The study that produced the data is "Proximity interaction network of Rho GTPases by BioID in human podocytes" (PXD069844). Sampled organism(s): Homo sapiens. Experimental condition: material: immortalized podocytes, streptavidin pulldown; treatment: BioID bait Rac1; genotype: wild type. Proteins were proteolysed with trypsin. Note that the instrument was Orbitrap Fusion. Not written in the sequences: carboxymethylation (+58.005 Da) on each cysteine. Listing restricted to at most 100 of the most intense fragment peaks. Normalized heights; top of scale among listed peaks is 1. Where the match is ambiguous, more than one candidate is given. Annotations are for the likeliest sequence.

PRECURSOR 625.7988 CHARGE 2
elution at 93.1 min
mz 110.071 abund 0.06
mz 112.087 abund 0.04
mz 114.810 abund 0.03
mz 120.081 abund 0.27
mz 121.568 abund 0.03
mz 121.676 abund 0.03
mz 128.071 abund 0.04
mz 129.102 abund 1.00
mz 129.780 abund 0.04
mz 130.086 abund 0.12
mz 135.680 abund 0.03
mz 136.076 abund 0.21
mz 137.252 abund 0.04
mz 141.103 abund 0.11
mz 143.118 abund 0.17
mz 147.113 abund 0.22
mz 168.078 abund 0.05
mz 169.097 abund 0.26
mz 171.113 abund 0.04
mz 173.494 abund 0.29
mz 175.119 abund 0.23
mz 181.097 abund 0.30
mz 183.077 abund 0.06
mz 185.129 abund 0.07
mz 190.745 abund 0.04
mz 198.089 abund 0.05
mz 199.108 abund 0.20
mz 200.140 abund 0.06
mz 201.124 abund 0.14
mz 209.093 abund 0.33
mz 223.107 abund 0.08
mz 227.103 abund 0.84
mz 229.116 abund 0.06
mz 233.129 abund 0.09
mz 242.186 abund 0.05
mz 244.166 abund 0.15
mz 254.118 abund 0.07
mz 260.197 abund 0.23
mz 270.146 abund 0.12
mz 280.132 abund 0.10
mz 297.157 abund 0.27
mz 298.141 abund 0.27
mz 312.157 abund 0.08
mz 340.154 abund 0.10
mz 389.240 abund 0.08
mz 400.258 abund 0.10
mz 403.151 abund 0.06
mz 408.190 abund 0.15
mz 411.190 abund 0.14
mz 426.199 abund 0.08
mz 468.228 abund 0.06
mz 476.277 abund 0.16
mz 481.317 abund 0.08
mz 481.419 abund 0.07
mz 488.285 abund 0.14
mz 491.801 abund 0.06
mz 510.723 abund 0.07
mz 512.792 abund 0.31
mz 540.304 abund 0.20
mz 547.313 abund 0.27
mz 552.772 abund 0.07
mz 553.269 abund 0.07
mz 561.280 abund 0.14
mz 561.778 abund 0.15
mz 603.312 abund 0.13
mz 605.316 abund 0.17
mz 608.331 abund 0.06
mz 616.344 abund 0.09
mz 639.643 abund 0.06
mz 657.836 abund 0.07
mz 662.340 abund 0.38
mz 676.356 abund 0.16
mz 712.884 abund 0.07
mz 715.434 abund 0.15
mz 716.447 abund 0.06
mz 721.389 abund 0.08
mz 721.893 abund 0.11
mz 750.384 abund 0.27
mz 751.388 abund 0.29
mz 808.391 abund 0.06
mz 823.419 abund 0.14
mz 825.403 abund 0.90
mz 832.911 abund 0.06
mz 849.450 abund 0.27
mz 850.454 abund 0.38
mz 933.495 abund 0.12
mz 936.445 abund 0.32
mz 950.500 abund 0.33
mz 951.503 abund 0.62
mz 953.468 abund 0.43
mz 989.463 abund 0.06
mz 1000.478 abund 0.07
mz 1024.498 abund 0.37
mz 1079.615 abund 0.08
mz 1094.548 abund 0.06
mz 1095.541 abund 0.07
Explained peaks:
- 147.11: y(1)
- 260.20: y(2)
- 389.24: y(3)
- 476.28: y(4)
- 547.31: y(5)
- 662.34: y(6)
- 825.40: y(7)
- 953.47: y(8)
- 1024.50: y(9)
- 561.28: y(10)^2+
- 227.10: b(2)
- 298.14: b(3)
- 426.20: b(4)
- 129.10: y(1)-18
- 130.09: y(1)-17
- 242.19: y(2)-18
- 936.45: y(8)-17
- 468.23: y(8)-18^2+
- 552.77: y(10)-17^2+
- 209.09: b(2)-18
- 280.13: b(3)-18
- 408.19: b(4)-18
- 199.11: a(2)
- 270.15: a(3)
- 297.16: PAQ internal
- 403.15: DASE internal
- 136.08: immonium Y
- 553.27: y(10)-17^2+ 13C
- 561.78: y(10)^2+ 13C
Proposed sequence: [Formyl]-TPAQYDASELK (prob. 75%) or T[Formyl]PAQYDASELK (prob. 10%)
Too few site-determining ions to place the modification firmly.
Neutral mass: 1249.583 Da